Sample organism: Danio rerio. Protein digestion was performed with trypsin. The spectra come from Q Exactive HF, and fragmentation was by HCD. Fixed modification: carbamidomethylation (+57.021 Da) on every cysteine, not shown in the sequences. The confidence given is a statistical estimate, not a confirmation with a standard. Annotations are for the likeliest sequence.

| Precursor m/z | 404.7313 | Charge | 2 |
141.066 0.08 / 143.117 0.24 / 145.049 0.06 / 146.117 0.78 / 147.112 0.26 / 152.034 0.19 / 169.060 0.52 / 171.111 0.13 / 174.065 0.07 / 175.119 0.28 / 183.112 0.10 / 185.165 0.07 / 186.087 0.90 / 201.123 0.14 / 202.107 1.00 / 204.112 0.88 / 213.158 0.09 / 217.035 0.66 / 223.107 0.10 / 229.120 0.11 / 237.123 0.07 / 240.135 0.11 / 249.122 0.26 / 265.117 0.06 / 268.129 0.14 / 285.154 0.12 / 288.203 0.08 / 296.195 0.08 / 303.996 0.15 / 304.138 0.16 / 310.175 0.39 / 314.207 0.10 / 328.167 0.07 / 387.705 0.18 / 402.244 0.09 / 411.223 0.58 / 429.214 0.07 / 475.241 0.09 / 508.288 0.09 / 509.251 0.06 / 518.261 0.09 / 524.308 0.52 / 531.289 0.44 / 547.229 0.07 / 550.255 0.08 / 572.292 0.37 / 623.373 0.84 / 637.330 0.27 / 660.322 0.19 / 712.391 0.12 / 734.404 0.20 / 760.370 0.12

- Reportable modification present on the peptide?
  No, there is none to report.

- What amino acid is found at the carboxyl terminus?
  Lysine, symbol K.

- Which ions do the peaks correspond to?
  147.112 [y1] | 169.060 [b2-NH3] | 186.087 [b2] | 268.129 [b3-NH3] | 285.154 [b3] | 296.195 [int(VIT-H2O)] | 310.175 [y2] | 314.207 [int(VIT)] | 411.223 [y3] | 524.308 [y4] | 623.373 [y5] | 734.404 [y6-NH3]

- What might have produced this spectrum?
  1. GQVITYK: firm, 99%

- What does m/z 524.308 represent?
  It is y4 at m/z 524.308: the last 4 residues (ITYK), charge 1+.

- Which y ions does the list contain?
  y1, y2, y3, y4 and y5.